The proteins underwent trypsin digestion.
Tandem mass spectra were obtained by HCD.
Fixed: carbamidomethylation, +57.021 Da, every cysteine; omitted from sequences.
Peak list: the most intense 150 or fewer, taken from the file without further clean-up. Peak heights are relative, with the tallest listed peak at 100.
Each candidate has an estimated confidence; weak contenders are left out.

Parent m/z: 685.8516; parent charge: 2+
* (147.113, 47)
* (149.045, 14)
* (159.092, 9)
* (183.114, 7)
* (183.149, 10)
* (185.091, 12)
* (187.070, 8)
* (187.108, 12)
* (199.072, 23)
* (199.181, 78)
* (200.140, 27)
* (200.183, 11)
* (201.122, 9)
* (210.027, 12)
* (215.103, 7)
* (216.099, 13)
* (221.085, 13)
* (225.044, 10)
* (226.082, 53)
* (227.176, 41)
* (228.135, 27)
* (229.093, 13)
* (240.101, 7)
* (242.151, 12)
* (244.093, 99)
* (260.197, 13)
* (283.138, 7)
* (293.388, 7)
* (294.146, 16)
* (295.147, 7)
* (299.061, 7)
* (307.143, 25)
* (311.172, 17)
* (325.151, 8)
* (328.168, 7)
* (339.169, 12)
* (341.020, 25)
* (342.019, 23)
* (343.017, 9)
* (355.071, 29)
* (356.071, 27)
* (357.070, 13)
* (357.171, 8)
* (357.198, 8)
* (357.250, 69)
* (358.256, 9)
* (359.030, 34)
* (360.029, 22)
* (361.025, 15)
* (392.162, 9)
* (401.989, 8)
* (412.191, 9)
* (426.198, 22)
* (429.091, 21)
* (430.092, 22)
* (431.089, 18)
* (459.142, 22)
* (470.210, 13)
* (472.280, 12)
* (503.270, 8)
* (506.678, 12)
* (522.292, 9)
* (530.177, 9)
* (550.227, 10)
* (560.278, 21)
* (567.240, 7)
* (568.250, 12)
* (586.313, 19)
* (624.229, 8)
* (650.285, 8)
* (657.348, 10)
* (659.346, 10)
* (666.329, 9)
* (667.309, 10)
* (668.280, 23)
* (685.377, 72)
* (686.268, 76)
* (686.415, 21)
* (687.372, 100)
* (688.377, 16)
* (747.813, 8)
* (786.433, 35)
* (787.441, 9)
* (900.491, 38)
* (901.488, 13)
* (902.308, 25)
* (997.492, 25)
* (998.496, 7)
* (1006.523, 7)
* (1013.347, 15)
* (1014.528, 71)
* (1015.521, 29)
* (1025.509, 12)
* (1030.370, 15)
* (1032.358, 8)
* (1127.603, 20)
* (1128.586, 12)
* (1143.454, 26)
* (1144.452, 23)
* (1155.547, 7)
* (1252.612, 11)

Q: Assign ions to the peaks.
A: [(147.11, "y1 +K"), (260.20, "y2 +I"), (357.25, "y3 +P"), (472.28, "y4 +D"), (586.31, "y5 +N"), (786.43, "y7 +VT"), (900.49, "y8 +N"), (1014.53, "y9 +N"), (1127.60, "y10 +I"), (244.09, "b2 +EN"), (357.17, "b3 +I"), (997.49, "y9-NH3"), (226.08, "b2-H2O"), (339.17, "b3-H2O"), (666.33, "b6-H2O"), (667.31, "b6-NH3"), (216.10, "a2"), (358.26, "y3 13C"), (787.44, "y7 13C"), (901.49, "y8 13C"), (998.50, "y9-NH3 13C")]

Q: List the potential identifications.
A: {"ENINNVTNDPIK": 0.99}

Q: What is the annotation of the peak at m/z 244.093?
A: m/z 244.093 is identified as b2, representing the first 2 residues (EN), charge 1+.

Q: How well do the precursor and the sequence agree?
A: A theoretical m/z of 685.8492 puts the error at +3.6 ppm.

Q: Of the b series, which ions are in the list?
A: b2 and b3.